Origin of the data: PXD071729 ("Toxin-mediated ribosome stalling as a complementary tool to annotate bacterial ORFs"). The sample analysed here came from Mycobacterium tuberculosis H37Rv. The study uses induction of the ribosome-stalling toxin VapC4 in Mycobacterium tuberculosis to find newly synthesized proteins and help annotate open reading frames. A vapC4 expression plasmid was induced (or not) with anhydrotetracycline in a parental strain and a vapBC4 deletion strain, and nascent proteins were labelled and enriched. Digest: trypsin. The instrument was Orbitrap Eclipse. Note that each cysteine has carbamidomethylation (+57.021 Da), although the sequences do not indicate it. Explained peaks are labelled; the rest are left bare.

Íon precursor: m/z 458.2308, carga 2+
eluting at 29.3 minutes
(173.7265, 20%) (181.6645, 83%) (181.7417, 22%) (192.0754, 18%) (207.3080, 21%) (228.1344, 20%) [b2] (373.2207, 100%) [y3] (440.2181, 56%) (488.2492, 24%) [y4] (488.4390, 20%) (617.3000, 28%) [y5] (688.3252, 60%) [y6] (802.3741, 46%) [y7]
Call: LNAEDPTR
Certainty: secure
PTMs: none; Formula: C37H62N12O15; Precursor mass error: +1.4 ppm; Intensity explained: 53%; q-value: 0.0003; Protein: L-serine dehydratase (sdaA, P9WGT5); Species: Mycobacterium tuberculosis